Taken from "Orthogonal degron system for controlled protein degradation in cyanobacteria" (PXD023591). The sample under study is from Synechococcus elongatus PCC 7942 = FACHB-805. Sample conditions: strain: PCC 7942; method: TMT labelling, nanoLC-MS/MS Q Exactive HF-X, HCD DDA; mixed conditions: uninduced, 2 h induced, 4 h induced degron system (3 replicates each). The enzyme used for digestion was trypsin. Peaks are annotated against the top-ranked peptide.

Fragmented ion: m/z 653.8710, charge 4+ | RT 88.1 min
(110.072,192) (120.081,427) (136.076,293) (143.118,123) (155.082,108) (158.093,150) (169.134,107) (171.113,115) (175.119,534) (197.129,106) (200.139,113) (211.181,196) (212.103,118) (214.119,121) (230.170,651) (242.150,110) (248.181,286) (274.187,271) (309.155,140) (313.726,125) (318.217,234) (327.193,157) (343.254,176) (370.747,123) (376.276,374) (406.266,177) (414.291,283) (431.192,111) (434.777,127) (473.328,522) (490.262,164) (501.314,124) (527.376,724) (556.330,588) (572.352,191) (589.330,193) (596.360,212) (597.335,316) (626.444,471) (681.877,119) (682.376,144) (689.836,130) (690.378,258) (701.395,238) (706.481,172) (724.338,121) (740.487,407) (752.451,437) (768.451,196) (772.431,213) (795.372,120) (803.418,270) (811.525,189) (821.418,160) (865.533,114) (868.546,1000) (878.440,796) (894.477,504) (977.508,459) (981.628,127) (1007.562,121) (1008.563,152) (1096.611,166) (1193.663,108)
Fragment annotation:
158.093,y1-17
175.119,y1
230.170,whole tag
501.314,y5
556.330,b4
572.352,y6
597.335,y12^2+
701.395,y7
752.451,b6
772.431,y8
865.533,b7
1096.611,y11
1193.663,y12
Ranked matches:
- [TMT6plex]-ASPAPVLENLPTPPNLAEAAAIAR (confidence 0.90)
Formula: C114[13C]4H195N30[15N]O35
Monoisotopic mass: 2611.4536 Da
Matched intensity: 24%
Bonds covered: 10 of 23
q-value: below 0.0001
From protein: Methyl-accepting chemotaxis sensory transducer (Synpcc7942_1015, Q31PH4)
Organism: Synechococcus elongatus
Precursor neutral mass: 2611.455 Da
Order taken from the database: A1-A4, P5-V6, E8-T12, P14-L16, A20-A23
Probably co-isolated: [TMT6plex]-IALVNAGIVGMTVSEVR, 3+, precursor 653.38. Ions: y2 274.187, b2 414.291, y4 490.262, b3 527.376, y5 589.330, b4 626.444, y6 690.378, b5 740.487, b6 811.525, y7 821.418, b7 868.546, y8 878.440, y9 977.508, b8 981.628